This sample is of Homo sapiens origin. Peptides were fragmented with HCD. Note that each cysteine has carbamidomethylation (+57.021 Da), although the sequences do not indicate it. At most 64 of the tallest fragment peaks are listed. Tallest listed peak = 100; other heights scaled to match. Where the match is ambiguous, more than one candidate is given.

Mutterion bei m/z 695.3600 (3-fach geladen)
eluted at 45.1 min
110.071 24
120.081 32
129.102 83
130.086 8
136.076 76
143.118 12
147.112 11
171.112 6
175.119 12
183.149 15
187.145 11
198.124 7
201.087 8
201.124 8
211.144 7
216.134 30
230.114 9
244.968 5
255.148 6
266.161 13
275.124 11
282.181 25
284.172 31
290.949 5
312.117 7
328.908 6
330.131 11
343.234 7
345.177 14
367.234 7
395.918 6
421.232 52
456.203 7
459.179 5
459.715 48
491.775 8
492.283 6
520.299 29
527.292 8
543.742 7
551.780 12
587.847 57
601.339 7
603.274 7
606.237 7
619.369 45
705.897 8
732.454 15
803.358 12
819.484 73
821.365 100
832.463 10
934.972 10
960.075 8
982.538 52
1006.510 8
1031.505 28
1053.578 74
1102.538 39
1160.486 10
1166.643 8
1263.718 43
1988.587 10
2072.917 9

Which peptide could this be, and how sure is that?
- SKEEAEFPIAYSIVVHHK (good)

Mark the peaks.
H immonium 110.071; F immonium 120.081; y1-H2O 129.102; y1-NH3 130.086; Y immonium 136.076; y1 147.112; internal PI-CO 183.149; b2-H2O 198.124; internal EA 201.087; internal SI 201.124; internal PI 211.144; b2 216.134; y2-H2O 266.161; internal HH 275.124; internal PIA 282.181; y2 284.172; internal EEA-H2O 312.117; internal EEA 330.131; b3 345.177; y3 421.232; b4-H2O 456.203; b8^2 459.715; y8^2 491.775; y4 520.299; y9^2 527.292; b10^2 551.780; y5 619.369; y12^2 705.897; y6 732.454; b7-H2O 803.358; y7 819.484; b7 821.365; y16^2 934.972; y8 982.538; b9 1031.505; y9 1053.578; b10 1102.538; y11 1263.718

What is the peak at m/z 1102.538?
The ion b10 accounts for m/z 1102.538: the first 10 residues (SKEEAEFPIA), charge 1+.

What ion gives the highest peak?
The peak at m/z 821.365 is the ion b7, which here means the first 7 residues (SKEEAEF), charge 1+.